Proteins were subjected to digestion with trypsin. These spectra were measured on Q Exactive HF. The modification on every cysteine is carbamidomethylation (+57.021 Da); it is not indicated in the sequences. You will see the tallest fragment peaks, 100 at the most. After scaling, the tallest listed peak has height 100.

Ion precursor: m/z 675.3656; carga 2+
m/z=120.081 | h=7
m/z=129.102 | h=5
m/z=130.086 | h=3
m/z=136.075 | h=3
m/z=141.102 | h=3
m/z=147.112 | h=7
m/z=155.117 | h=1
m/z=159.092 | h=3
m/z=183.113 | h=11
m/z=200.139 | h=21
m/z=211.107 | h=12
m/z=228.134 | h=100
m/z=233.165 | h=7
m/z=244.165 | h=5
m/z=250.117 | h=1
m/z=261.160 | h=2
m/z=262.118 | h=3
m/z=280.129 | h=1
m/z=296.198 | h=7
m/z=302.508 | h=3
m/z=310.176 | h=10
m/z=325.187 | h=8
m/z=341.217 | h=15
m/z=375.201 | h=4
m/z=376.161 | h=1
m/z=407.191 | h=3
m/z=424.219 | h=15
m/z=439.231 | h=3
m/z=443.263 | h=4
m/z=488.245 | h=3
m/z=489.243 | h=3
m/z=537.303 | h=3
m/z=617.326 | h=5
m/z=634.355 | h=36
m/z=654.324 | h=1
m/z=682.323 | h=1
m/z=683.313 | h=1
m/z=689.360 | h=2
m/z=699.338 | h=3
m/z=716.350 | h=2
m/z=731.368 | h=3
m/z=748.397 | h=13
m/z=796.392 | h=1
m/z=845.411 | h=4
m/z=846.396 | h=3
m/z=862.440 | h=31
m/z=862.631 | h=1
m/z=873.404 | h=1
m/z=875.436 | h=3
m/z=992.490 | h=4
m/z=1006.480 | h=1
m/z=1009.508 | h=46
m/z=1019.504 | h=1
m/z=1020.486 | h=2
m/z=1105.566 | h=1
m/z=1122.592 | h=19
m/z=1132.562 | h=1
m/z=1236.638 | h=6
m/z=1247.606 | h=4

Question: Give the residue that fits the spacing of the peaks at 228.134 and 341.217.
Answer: With a residue mass of 113.084, leucine or isoleucine (L/I) matches the gap of 113.083.

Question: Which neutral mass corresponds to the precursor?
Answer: Applying (m/z − 1.00728) × 2 yields 1348.717 Da.

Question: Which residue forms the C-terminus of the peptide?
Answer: Lysine, written K.

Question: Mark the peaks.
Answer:
immonium F 120.08
y1-H2O 129.10
y1-NH3 130.09
immonium Y 136.08
y1 147.11
a2 200.14
b2-NH3 211.11
b2 228.13
internal-IF-CO 233.17
internal-IF 261.16
internal-FN 262.12
y2 310.18
internal-NPL 325.19
b3 341.22
internal-NIF 375.20
internal-FNN 376.16
y3-NH3 407.19
y3 424.22
internal-NNPL 439.23
internal-NIFN 489.24
y4 537.30
y5-NH3 617.33
y5 634.36
b6-NH3 699.34
y6-NH3 731.37
y6 748.40
b7-NH3 796.39
y7-NH3 845.41
y7 862.44
y8-NH3 992.49
y8 1009.51
y9-NH3 1105.57
y9 1122.59
y10 1236.64

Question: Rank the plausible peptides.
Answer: INIFNNPLNYK [secure]

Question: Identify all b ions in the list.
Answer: b2 and b3.

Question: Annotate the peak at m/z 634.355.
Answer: You are looking at y5 at m/z 634.355, which corresponds to the last 5 residues (PLNYK), charge 1+.

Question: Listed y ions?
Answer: y1, y2, y3, y4, y5, y6, y7, y8, y9 and y10.

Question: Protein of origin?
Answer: Uncharacterized protein (100679541, A0A7M7GDR0), residues 192 to 202.